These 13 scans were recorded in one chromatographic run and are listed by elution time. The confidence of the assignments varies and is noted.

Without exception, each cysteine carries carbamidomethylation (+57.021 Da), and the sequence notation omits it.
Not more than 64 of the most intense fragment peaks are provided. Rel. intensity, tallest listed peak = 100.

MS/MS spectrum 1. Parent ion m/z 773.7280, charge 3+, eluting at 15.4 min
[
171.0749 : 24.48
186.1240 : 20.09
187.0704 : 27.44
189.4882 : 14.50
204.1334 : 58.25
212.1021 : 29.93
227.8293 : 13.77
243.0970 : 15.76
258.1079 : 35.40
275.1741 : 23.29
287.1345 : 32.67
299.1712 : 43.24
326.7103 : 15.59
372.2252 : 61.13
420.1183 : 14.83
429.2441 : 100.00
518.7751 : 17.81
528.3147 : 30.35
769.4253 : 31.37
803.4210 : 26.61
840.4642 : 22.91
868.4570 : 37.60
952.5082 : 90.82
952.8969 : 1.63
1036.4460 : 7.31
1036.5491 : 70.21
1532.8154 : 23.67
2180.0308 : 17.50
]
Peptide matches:
- GTAGEP(+15.99)GKAGERGVP(+15.99)GPP(+15.99)GAVGPAGK	0.30
Fragment ions: 429.2441: y(5) | 952.5082: y(21)++ | 1036.5491: y(12) | 372.2252: y(4) | 204.1334: y(2) | 299.1712: P(+15.99)GK internal | 258.1079: AGE internal | 287.1345: b(4) | 769.4253: y(9) | 528.3147: y(6) | 212.1021: b(3)-H2O | 187.0704: GE internal | 803.4210: y(18)++ | 171.0749: P(+15.99)G internal | 275.1741: y(3) | 186.1240: y(2)-H2O | 518.7751: y(12)++ | 243.0970: EP(+15.99) internal

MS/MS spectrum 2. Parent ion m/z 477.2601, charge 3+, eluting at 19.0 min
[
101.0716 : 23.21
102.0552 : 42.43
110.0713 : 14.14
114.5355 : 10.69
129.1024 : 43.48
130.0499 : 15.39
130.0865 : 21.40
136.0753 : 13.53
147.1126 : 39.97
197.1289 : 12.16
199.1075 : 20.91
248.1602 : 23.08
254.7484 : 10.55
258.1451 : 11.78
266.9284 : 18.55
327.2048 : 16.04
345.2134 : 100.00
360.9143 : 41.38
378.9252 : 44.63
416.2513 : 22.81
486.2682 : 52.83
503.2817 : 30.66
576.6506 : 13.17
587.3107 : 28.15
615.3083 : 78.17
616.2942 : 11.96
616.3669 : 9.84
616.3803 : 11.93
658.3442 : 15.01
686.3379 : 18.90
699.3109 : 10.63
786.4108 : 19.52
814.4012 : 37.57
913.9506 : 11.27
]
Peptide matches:
- RVTEEAQISAPTK	0.99
Molecular formula: C60H104N18O22
Fragment ions: 345.2134: y(3) | 615.3083: b(5) | 486.2682: b(4) | 129.1024: y(1)-H2O | 102.0552: imm(E) | 147.1126: y(1) | 814.4012: b(7) | 503.2817: y(5) | 587.3107: a(5) | 101.0716: imm(Q) | 248.1602: y(2) | 416.2513: y(4) | 130.0865: y(1)-NH3 | 199.1075: PT internal | 786.4108: a(7) | 686.3379: b(6) | 327.2048: y(3)-H2O | 616.3669: y(6)

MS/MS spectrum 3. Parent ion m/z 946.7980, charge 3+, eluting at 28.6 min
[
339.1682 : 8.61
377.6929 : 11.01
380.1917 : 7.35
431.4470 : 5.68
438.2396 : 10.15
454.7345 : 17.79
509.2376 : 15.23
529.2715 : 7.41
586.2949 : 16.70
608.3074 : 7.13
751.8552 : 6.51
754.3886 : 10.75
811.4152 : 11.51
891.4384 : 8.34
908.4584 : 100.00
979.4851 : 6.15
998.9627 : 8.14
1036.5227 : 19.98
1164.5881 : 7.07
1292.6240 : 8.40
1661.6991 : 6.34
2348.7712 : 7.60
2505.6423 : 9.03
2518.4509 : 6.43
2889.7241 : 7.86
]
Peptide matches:
- GVP(+15.99)GPP(+15.99)GAVGPAGKDGEAGAQGAPGPAGPAGER	0.30
Fragment ions: 908.4584: y(10) | 1036.5227: y(12) | 454.7345: y(10)++ | 586.2949: y(6) | 509.2376: P(+15.99)GPP(+15.99)GA internal | 811.4152: y(9) | 377.6929: y(8)++ | 754.3886: y(8) | 339.1682: PP(+15.99)GA internal | 1292.6240: y(15) | 891.4384: y(10)-NH3 | 529.2715: y(5) | 380.1917: PGPAG internal | 1164.5881: y(13) | 979.4851: y(11)

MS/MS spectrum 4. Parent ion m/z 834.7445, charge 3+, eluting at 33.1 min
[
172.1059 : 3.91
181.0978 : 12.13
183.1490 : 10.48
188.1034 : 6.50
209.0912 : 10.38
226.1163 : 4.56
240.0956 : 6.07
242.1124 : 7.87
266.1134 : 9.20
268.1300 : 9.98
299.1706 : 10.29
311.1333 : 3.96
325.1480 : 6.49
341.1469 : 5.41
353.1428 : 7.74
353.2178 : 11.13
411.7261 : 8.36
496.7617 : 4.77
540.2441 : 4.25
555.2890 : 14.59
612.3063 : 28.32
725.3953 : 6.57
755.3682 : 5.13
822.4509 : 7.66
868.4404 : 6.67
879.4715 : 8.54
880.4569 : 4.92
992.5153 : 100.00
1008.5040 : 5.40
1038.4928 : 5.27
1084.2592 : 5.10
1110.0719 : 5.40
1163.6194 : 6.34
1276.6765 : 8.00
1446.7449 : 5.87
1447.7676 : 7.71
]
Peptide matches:
- GP(+15.99)P(+15.99)GSAGSP(+15.99)GKDGLNGLP(+15.99)GPIGP(+15.99)P(+15.99)GPR	0.15
- GP(+15.99)P(+15.99)GSAGSP(+15.99)GKDGLNGLP(+15.99)GPIGPP(+15.99)GP(+15.99)R	0.15
The fragments leave the site open.
Fragment ions for the leading candidate: 992.5153: y(10) | 612.3063: y(6) | 555.2890: y(5) | 299.1706: P(+15.99)GK internal | 268.1300: P(+15.99)GP internal | 266.1134: b(3)-H2O | 879.4715: y(9) | 411.7261: y(8)++ | 1276.6765: y(13) | 822.4509: y(8) | 725.3953: y(7) | 1446.7449: y(15) | 341.1469: b(4) | 1110.0719: y(24)++ | 496.7617: y(10)++

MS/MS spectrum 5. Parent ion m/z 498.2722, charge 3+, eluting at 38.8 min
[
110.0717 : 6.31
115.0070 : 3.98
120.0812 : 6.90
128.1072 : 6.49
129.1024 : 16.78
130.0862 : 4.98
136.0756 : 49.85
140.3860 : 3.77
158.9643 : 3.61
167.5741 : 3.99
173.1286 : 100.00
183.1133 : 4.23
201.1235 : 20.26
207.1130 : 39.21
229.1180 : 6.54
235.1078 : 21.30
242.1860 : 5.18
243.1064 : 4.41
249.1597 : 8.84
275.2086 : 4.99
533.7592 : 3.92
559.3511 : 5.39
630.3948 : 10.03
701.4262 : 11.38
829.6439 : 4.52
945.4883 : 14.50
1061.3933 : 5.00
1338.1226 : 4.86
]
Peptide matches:
- SIAYLDEAAGNLKK	0.90
Molecular formula: C66H109N17O22
Fragment ions: 173.1286: a(2) | 136.0756: imm(Y) | 207.1130: AY-CO internal | 235.1078: AY internal | 201.1235: b(2) | 129.1024: y(1)-H2O | 945.4883: y(9) | 701.4262: y(7) | 630.3948: y(6) | 229.1180: LD internal | 559.3511: y(5) | 242.1860: LK internal | 275.2086: y(2) | 130.0862: y(1)-NH3 | 243.1064: AGN internal | 183.1133: b(2)-H2O

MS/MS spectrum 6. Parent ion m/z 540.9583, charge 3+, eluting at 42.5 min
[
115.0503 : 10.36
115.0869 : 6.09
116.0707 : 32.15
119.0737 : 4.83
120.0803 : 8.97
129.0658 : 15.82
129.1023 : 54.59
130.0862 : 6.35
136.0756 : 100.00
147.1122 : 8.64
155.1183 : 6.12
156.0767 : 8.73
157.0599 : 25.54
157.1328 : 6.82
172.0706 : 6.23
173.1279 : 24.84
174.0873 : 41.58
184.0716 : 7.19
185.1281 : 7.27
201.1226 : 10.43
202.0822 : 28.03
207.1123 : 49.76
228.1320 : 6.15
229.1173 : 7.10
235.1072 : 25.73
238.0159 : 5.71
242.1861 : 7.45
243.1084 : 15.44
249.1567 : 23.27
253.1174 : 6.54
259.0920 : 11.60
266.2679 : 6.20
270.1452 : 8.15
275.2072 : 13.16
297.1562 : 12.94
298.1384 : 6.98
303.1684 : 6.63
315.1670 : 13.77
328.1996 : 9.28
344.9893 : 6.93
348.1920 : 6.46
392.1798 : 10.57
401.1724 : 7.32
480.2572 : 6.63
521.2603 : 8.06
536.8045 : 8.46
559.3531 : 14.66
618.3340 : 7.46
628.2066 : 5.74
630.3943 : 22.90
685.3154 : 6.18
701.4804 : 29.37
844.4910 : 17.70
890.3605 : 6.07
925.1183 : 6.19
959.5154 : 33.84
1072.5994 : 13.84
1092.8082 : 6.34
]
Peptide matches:
- NSIAYLDE(+14.02)AAGNLKK	0.85
Molecular formula: C71H117N19O24
Fragment ions: 136.0756: imm(Y) | 129.1023: y(1)-H2O | 207.1123: AY-CO internal | 174.0873: a(2) | 959.5154: y(9) | 202.0822: b(2) | 235.1072: AY internal | 173.1279: SI-CO internal | 630.3943: y(6) | 844.4910: y(8) | 129.0658: AG internal | 243.1084: AGN internal | 559.3531: y(5) | 1072.5994: y(10) | 315.1670: b(3) | 275.2072: y(2) | 297.1562: b(3)-H2O | 259.0920: DE(+14.02) internal | 392.1798: YLD internal | 201.1226: SI internal | 147.1122: y(1) | 536.8045: y(10)++ | 618.3340: y(11)++ | 242.1861: LK internal | 185.1281: IA internal | 184.0716: b(2)-H2O | 229.1173: LD internal | 298.1384: b(3)-NH3 | 157.1328: IA-CO internal | 480.2572: y(9)++ | 348.1920: IAY internal | 130.0862: y(1)-NH3 | 172.0706: GN internal | 228.1320: NL internal

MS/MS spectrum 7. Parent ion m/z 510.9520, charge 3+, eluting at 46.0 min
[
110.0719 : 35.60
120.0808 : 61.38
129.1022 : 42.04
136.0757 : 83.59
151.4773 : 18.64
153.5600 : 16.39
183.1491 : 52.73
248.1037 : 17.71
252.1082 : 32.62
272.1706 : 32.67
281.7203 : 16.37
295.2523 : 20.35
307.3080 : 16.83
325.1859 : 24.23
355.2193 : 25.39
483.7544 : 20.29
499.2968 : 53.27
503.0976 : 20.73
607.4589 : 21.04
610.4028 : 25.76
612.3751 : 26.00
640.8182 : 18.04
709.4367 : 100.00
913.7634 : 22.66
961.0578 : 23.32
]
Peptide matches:
- HNQLSEIPLNLPR	0.90
Molecular formula: C67H111N21O20
Fragment ions: 709.4367: y(6) | 499.2968: y(4) | 110.0719: imm(H) | 272.1706: y(2) | 252.1082: b(2) | 612.3751: y(5) | 355.2193: y(6)++ | 325.1859: PLN internal

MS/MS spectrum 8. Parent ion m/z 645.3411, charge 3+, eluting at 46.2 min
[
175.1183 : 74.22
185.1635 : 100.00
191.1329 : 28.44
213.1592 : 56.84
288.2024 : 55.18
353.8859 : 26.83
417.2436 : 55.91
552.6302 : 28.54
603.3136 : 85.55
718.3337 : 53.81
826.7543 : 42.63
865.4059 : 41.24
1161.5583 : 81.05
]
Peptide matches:
- VLAM(+15.99)LKTPAQFDADELR	0.95
Molecular formula: C85H140N22O27S
Fragment ions: 185.1635: a(2) | 603.3136: y(5) | 1161.5583: y(10) | 175.1183: y(1) | 213.1592: b(2) | 417.2436: y(3) | 288.2024: y(2) | 718.3337: y(6) | 865.4059: y(7)

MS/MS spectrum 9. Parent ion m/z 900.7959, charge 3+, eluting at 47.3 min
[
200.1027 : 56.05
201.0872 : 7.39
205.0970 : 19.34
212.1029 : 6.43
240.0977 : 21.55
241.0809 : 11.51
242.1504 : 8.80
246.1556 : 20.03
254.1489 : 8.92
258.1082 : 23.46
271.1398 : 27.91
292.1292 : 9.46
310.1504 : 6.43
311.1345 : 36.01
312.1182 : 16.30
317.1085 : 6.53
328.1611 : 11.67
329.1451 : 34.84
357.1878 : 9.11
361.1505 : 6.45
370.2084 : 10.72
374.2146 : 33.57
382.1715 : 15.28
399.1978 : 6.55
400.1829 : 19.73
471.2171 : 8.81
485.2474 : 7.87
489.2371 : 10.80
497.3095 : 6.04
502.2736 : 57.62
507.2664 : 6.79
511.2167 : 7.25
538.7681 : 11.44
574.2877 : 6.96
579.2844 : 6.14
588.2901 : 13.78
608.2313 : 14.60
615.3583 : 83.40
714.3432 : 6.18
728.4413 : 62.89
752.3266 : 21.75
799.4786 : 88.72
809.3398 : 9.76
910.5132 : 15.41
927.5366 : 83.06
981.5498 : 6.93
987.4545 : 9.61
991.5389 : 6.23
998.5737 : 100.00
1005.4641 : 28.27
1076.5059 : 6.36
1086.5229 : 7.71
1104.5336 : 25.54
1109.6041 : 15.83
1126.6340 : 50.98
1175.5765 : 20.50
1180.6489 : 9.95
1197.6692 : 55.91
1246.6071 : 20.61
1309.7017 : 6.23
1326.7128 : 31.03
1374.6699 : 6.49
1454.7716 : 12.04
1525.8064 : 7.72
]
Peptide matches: not identified

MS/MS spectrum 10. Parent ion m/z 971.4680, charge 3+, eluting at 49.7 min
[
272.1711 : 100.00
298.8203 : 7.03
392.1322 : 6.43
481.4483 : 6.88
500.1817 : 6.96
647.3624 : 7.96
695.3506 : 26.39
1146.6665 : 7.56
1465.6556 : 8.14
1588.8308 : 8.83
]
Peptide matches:
- LNCETSCLQQQPCFPLKIPPNDPR	0.60
Fragment ions: 272.1711: y(2) | 695.3506: y(6) | 647.3624: y(11)++ | 1146.6665: y(10) | 500.1817: b(4)-NH3

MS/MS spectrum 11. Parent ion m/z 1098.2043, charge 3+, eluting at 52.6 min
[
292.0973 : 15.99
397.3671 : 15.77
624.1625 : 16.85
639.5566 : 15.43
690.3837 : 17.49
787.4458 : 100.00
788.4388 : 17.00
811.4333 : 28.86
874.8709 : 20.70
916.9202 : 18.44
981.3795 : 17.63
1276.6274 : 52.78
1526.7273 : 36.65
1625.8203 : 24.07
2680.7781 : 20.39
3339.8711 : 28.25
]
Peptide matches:
- KGDSGGPLVCNNVAQGIVSYGSSSGNPPAVFTR	0.60
Fragment ions: 787.4458: y(7) | 1276.6274: y(13) | 1526.7273: y(15) | 811.4333: b(9)

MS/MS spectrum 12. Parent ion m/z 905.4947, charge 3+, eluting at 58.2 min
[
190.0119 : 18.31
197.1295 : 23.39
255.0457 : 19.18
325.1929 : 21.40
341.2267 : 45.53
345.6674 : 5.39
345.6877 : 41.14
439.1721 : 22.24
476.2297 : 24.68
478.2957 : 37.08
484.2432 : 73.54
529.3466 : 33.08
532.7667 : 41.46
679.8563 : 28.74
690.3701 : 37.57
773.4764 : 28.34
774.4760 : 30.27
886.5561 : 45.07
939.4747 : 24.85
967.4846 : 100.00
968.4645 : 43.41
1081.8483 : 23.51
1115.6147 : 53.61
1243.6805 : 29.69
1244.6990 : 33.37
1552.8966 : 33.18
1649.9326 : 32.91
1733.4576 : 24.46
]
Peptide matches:
- AIRHPDYNPPPVIQNDIMLLQLR at M+1	0.99
Molecular formula: C122H197N35O33S
Fragment ions: 967.4846: b(8) | 484.2432: b(8)++ | 1115.6147: y(9) | 341.2267: b(3) | 886.5561: y(7) | 532.7667: b(9)++ | 345.6877: b(6)++ | 690.3701: b(6) | 478.2957: b(4) | 1552.8966: y(13) | 529.3466: y(4) | 1649.9326: y(14) | 774.4760: y(6) isotope | 1243.6805: y(10) | 773.4764: y(6) | 939.4747: a(8) | 197.1295: PV internal

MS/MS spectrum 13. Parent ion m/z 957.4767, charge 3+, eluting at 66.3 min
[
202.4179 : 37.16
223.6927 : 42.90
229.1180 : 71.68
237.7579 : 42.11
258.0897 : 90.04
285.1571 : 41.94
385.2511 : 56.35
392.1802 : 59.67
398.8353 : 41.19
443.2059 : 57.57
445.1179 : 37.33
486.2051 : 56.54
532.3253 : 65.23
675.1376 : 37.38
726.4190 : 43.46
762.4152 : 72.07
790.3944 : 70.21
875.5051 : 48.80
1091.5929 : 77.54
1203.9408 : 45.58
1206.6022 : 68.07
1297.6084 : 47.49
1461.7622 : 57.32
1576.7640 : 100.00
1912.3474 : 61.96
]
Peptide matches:
- LDYIGPCKYIAPCLDSELTEFPLR	0.90
Molecular formula: C130H200N30O39S2
Fragment ions: 1576.7640: y(13) | 258.0897: PC internal | 1091.5929: y(9) | 762.4152: y(6) | 229.1180: b(2) | 1206.6022: y(10) | 532.3253: y(4) | 392.1802: b(3) | 443.2059: GPCK internal | 486.2051: PCLD internal | 385.2511: y(3) | 875.5051: y(7)

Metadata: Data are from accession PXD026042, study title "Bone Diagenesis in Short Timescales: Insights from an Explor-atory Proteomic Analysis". The sample material stems from Rattus rattus. Proteins were cut into peptides with trypsin. Data were collected on Q Exactive HF.